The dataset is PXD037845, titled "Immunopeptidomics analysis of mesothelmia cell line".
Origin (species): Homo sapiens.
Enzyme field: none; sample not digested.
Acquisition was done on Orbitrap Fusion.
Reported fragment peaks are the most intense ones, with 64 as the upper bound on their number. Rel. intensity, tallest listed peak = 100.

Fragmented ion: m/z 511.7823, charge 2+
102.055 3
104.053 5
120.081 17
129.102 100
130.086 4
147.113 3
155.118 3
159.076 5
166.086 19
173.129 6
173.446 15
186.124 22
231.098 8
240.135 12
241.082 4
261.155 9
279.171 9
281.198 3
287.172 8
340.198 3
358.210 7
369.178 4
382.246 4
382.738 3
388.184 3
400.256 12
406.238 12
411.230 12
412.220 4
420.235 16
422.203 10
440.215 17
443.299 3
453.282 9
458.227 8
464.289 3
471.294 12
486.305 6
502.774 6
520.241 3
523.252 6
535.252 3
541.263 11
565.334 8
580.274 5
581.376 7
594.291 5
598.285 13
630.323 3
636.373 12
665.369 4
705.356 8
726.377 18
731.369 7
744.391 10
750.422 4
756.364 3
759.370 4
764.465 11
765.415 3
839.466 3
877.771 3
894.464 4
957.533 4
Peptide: EEKATGKLF
Match probability: 0.99
Modified residues: none
Chemical formula: C46H75N11O15
Calculated monoisotopic mass: 1021.5444 Da
Mass error: +5.5 ppm
Cleavages seen: 6 of 8
Labelled peaks: 166.09 y1, 279.17 y2, 464.29 y4, 565.33 y5, 636.37 y6, 764.47 y7, 382.74 y7++, 458.23 b4, 744.39 b7, 241.08 b2-H2O, 369.18 b3-H2O, 440.22 b4-H2O, 541.26 b5-H2O, 598.29 b6-H2O, 726.38 b7-H2O, 839.47 b8-H2O, 420.24 b8-H2O++, 102.06 a1, 231.10 a2, 502.77 p-H2O++, 287.17 internal TGK, 358.21 internal KATG, 400.26 internal TGKL, 120.08 Imm-F